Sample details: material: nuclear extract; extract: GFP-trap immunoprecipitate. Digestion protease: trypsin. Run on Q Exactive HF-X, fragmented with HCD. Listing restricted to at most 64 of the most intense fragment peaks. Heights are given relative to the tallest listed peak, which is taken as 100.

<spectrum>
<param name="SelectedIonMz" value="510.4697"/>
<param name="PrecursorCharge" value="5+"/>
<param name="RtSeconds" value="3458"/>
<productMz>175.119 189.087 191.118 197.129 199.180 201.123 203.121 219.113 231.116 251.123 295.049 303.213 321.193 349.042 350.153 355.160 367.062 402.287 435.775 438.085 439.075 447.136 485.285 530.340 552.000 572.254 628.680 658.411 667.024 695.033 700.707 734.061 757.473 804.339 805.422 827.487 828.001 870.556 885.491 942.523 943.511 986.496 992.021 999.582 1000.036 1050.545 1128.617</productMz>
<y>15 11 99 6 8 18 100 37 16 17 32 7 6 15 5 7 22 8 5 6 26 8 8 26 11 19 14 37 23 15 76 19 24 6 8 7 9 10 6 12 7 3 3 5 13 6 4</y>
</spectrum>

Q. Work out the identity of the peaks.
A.
y2 303.213
y3 402.287
y4 530.340
y5 658.411
y6 757.473
y7 870.556
y7^2 435.775
y8 999.582
y9 1128.617
y13^2 827.487
y13^3 552.000
y15^2 942.523
y15^3 628.680
y16^2 1000.036
y16^3 667.024
y17^2 1050.545
y17^3 700.707
b2 219.113
b3 350.153
y5-NH3^2 321.193
a2 191.118
internal VT 201.123
internal MV-CO 203.121
internal MV 231.116
internal TDDD 447.136

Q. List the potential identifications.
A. AFMVTDDDIRKQEELVQQVRK
Posterior probability: 0.99
Also possible: none close